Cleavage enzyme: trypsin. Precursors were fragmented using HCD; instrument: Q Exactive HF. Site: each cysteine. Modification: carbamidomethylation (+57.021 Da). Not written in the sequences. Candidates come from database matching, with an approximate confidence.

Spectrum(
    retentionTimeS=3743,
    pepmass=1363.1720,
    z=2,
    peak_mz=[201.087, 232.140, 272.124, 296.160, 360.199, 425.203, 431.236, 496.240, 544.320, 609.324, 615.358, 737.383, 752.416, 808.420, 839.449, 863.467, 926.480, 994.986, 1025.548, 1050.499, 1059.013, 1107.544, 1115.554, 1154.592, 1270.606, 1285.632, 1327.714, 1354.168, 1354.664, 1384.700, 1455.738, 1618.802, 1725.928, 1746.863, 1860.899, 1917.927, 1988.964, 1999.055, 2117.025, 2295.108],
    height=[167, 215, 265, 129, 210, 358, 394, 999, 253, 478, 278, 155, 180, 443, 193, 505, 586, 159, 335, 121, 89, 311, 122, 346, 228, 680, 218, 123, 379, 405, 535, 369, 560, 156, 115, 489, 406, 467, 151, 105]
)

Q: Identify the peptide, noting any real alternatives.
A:
  [Gln->pyro-Glu]-QLAEALQAGNQYAVMEVSSHALAQGR	confident, 99%

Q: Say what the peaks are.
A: 232.140 = y2, 360.199 = y3, 431.236 = y4, 544.320 = y5, 615.358 = y6, 752.416 = y7, 839.449 = y8, 926.480 = y9, 1025.548 = y10, 1154.592 = y11, 1285.632 = y12, 1384.700 = y13, 1455.738 = y14, 1618.802 = y15, 1746.863 = y16, 1860.899 = y17, 1917.927 = y18, 1988.964 = y19, 994.986 = y19++, 2117.025 = y20, 1059.013 = y20++, 1115.554 = y21++, 296.160 = b3, 425.203 = b4, 496.240 = b5, 609.324 = b6, 737.383 = b7, 808.420 = b8, 1107.544 = b11, 1270.606 = b12, 2295.108 = b22, 1050.499 = y20-NH3++, 1354.168 = p-H2O++, 1354.664 = p-NH3++, 201.087 = int. AE, 272.124 = int. AEA

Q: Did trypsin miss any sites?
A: There are none.